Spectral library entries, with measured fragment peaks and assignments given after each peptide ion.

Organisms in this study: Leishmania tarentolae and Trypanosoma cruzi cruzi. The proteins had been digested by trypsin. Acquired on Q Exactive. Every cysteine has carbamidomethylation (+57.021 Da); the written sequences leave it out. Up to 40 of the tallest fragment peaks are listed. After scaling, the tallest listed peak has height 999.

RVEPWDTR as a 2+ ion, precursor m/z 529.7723
74.06	16	imm. T
112.09	36	imm. R-17
115.09	17	?
144.08	10	?
157.11	30	y1-18
158.09	30	y1-17
169.13	11	?
175.12	80	y1
197.13	12	?
211.16	21	?
232.14	30	?
239.15	10	b2-17
256.18	15	b2
258.16	14	y2-18
259.14	40	y2-17
276.17	999	y2
357.22	15	a3
368.19	21	b3-17
385.22	75	b3
399.17	17	internal PWD
640.36	13	a5
668.35	16	b5
674.33	47	y5
694.37	12	?
711.39	41	?
766.35	61	b6-17
783.38	410	b6
803.37	10	y6
902.45	22	?
999.48	12	?
Conf.: confident, 99%

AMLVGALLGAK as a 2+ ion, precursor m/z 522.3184
86.10	999	imm. L/I
88.13	59	?
88.26	52	?
88.93	68	?
91.06	74	?
92.02	94	?
96.31	53	?
104.05	72	imm. M
127.09	780	?
129.10	110	y1-18
134.01	72	?
145.10	94	?
167.06	107	?
175.09	692	a2
178.05	104	?
185.16	202	internal LV-28
203.08	942	b2
213.16	88	internal LV
228.32	74	?
235.00	71	?
275.17	205	y3
299.06	107	?
300.06	170	?
301.06	172	?
316.17	225	b3
388.26	150	y4
590.02	78	?
629.40	692	y7
728.48	307	?
729.47	100	?
841.55	200	y9
Conf.: confident, 99%